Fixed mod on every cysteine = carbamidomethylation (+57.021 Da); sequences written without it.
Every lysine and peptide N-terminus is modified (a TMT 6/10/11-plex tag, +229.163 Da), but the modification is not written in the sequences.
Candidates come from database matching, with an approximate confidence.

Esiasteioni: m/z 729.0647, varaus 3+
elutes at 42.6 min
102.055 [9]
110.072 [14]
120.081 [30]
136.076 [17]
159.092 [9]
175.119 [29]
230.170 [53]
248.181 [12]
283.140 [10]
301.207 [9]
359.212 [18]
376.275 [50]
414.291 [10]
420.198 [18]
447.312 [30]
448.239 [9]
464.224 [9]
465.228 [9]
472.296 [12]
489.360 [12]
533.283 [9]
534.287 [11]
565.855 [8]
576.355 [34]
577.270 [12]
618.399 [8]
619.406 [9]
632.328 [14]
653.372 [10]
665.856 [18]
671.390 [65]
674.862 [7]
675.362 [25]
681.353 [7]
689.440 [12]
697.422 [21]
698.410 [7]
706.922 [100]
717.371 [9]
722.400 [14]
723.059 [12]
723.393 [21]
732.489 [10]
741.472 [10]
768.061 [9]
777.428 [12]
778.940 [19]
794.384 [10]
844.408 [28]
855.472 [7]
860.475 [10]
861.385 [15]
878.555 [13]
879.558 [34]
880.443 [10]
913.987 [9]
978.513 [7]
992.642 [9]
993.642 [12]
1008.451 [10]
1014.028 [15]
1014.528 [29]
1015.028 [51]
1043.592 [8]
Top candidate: ELCPDKELIYFGSR, probability 0.99
Modified residues: only the fixed ones
Theoretical neutral mass: 2184.1655 Da
Error: +3.1 ppm
Explained peaks: {"y1 +R": 175.119, "y7": 855.472, "y9(2+) +KE": 671.390, "y11(2+) +PD": 777.428, "y13(2+) +LC": 913.987, "b1 +E": 359.212, "b2 +L": 472.296, "b3 +C": 632.328, "b5 +PD": 844.408, "b7(2+) +KE": 665.856, "b8(2+) +L": 722.400, "b9(2+) +I": 778.940, "b10(2+) +Y": 860.475, "precursor-18(3+)": 723.059, "precursor-17(3+)": 723.393, "imm(E)": 102.055, "imm(F)": 120.081, "imm(Y)": 136.076, "tag ion": 230.170}

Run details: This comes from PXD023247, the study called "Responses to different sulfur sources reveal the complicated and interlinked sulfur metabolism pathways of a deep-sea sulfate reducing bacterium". Organism(s): Oceanidesulfovibrio marinus. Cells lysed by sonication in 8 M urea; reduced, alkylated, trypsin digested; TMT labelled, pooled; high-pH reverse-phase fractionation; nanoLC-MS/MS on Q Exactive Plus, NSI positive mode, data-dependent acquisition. The sample: run type: fraction series; strain: CS1; material: cells. The enzyme used for digestion was trypsin. These are HCD spectra acquired on Q Exactive Plus.